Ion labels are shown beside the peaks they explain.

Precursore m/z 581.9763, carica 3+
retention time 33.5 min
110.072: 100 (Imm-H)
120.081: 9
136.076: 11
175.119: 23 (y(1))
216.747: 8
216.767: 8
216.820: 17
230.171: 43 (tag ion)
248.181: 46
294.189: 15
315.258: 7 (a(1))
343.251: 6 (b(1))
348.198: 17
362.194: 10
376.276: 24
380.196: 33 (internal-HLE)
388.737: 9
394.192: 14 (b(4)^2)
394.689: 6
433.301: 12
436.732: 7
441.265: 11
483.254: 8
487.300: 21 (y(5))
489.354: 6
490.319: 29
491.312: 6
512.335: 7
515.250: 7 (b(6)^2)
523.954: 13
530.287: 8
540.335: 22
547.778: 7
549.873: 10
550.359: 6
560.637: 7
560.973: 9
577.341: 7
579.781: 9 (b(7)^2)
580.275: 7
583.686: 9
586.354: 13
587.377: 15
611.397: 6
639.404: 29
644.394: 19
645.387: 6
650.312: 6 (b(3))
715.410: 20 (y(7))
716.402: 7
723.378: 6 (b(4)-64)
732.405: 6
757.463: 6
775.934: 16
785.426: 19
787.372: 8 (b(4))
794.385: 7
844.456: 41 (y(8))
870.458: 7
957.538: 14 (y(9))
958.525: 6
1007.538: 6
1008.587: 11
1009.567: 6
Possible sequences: {"(+229.16)-IM(+15.99)C(+57.02)HLEEVGLAAR": "very strong, 99%"}
Mods: a TMT 6/10/11-plex tag on the N-terminus, oxidation on M2 and carbamidomethylation on C3
Calculated mass: 1742.9011 Da
Precursor mass error: +3.4 ppm
Intensity explained: 39%
Bond coverage: 8 of 12
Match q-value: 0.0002
Protein match: Protein deacetylase HDAC6 (Hdac6, A0A8I6GM68)
Organism: Rattus norvegicus

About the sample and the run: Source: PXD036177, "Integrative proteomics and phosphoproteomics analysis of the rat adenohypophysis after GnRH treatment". The sample was obtained from Rattus norvegicus. Sample conditions: material: adenohypophysis; multiplexed conditions: negative control and GnRH (gonadorelin) treated. Proteins were cut into peptides with trypsin. How were the spectra acquired? On Q Exactive HF, using HCD.